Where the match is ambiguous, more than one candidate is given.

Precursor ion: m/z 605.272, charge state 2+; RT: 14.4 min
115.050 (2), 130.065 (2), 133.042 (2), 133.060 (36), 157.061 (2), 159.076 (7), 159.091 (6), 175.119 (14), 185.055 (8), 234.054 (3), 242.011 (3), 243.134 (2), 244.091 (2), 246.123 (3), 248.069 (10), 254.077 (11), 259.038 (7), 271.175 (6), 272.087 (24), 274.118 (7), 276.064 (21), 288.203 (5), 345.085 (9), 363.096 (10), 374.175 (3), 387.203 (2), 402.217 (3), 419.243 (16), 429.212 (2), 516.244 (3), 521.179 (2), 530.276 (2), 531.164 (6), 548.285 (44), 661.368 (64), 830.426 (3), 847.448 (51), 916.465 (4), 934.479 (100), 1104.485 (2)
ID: DC(cam)SWIEMIR (confident)
Mods: carbamidomethylation on C2; Chemical formula: C51H80N14O16S2; Cleavages seen: 7 of 8; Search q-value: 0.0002; Measured neutral mass: 1208.529 Da
Fragment ions:
133.042	immonium C(cam)
159.091	immonium W
175.119	y1
243.134	int IE
246.123	int SW-CO
248.069	a2
271.175	y2-NH3
274.118	int SW
276.064	b2
288.203	y2
345.085	b3-H2O
363.096	b3
374.175	int IEM
387.203	int SWI
402.217	y3-NH3
419.243	y3
429.212	int WIE
516.244	int SWIE
530.276	y4-H2O
531.164	b4-H2O
548.285	y4
661.368	y5
830.426	y6-NH3
847.448	y6
916.465	y7-H2O
934.479	y7

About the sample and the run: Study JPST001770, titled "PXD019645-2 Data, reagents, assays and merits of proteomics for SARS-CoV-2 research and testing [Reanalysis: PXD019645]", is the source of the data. Peptides were generated by digestion with trypsin. The instrument was Orbitrap Fusion Lumos.